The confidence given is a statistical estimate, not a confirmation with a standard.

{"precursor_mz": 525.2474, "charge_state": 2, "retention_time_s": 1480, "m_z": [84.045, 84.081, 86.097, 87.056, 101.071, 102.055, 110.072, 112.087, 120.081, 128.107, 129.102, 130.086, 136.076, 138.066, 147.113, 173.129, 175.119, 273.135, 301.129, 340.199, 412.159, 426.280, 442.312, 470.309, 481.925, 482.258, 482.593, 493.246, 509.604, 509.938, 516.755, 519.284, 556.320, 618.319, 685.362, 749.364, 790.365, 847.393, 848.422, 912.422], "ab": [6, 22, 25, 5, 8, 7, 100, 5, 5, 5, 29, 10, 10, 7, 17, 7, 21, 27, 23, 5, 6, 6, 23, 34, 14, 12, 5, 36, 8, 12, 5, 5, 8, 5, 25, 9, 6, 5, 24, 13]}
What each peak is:
- imm E-H2O, 84.045
- imm L/I, 86.097
- imm N, 87.056
- imm E, 102.055
- imm H, 110.072
- imm R-NH3, 112.087
- imm Y, 136.076
- y1, 175.119
- a2, 273.135
- b2, 301.129
- b3-H2O, 412.159
- p-CH4SO++, 493.246
- y5-CH4SO, 556.320
- y6-CH4SO, 685.362
- y6, 749.364
- y7-CH4SO, 848.422
- y7, 912.422
Candidate: HYEM(+15.99)LANR [very likely]
Modifications: oxidation on M4
Monoisotopic mass: 1048.4760 Da
Precursor mass error: +4.0 ppm
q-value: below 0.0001
Taxon: Homo sapiens
Stretches of unproven order: E3-N7

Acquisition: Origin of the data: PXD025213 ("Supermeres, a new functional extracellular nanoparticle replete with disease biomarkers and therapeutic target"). The biological material was derived from Homo sapiens. The proteins underwent trypsin digestion. Fragmentation: HCD; instrument: Q Exactive Plus.